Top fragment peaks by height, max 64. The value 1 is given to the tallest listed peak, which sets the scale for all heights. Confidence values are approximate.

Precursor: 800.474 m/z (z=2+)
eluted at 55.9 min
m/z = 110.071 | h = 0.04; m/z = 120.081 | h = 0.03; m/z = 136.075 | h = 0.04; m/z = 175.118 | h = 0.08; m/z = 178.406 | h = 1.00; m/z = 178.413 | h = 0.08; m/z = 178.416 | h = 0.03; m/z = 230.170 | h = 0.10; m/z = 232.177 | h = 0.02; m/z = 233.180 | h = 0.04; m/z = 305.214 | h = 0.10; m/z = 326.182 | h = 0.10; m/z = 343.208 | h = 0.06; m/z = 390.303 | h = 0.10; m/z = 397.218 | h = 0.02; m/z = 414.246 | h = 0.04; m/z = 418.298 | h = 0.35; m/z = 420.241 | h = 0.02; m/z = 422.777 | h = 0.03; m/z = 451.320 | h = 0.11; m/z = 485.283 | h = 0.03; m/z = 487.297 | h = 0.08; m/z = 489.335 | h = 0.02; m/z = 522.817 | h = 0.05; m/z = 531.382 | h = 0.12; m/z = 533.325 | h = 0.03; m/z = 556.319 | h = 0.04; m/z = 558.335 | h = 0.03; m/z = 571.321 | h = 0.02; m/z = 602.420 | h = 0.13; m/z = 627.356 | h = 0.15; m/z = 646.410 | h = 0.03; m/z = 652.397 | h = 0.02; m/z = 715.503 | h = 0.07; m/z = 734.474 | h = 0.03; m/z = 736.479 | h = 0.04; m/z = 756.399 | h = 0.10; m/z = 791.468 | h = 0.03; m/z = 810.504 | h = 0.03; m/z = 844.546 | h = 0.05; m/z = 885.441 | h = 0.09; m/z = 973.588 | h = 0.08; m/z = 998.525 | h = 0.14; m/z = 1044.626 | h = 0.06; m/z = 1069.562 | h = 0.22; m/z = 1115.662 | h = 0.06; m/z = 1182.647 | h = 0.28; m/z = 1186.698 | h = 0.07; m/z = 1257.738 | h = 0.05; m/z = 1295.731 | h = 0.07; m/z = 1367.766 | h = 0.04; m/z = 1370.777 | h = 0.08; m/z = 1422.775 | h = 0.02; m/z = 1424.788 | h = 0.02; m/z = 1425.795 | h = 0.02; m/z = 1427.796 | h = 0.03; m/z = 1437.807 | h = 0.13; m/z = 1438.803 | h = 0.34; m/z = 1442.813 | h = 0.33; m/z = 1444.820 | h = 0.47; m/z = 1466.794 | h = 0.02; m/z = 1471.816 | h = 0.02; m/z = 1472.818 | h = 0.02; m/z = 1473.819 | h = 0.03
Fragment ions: 175.12 y1, 343.21 y3, 414.25 y4, 485.28 y5, 556.32 y6, 627.36 y7, 756.40 y8, 885.44 y9, 998.53 y10, 1069.56 y11, 1182.65 y12, 418.30 b1, 531.38 b2, 602.42 b3, 715.50 b4, 844.55 b5, 973.59 b6, 1044.63 b7, 1115.66 b8, 1186.70 b9, 1257.74 b10, 326.18 y3-NH3, 397.22 y4-NH3, 390.30 a1, 791.47 prec-H2O^2, 305.21 intact tag
Best match: [TMTpro]-LLALEEAAAAPAR (99%)
Calculated mass: 1598.9316 Da; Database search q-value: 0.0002; Organism: Homo sapiens

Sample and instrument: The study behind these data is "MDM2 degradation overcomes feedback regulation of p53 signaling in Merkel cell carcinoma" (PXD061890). The sample derives from Homo sapiens. The protease used was trypsin. Spectra were acquired by HCD fragmentation; the instrument was Orbitrap Fusion Lumos.